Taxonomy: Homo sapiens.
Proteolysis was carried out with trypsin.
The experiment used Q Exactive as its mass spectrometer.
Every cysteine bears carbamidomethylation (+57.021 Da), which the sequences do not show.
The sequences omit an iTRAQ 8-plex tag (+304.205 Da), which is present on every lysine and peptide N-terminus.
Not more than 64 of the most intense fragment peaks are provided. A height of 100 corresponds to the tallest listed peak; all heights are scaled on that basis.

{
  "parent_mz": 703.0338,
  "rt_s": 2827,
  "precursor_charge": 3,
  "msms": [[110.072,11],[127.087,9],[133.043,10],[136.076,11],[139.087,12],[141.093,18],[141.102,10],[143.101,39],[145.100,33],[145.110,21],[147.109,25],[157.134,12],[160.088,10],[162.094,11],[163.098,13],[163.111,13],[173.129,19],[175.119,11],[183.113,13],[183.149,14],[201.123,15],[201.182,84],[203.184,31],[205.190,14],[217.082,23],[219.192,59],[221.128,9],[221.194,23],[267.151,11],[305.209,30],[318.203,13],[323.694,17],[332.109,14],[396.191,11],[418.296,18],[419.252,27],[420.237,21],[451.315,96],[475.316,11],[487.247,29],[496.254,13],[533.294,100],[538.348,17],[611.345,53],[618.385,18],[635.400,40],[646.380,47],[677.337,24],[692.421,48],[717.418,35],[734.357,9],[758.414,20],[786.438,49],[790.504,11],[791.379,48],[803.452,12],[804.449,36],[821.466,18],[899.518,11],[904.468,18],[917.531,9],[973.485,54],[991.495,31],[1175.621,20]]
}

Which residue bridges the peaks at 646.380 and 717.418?
Spacing 71.038 -> alanine (A), residue mass 71.037.

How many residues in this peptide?
13 residues in total.

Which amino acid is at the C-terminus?
Lysine (K)

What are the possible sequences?
NNIASITDDTFCK [almost certain, 99%]

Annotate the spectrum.
immonium C(cam) at 133.043; whole tag at 305.209; int TDD at 332.109; b1 at 419.252; y1 at 451.315; b2 at 533.294; y2 at 611.345; a3 at 618.385; b3 at 646.380; b4 at 717.418; y3 at 758.414; b5-H2O at 786.438; b5 at 804.449; b6-H2O at 899.518; b6 at 917.531

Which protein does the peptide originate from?
Mimecan (OGN, P20774), residues 244 to 256.

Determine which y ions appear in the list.
y1, y2 and y3.

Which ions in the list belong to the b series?
b1, b2, b3, b4, b5 and b6.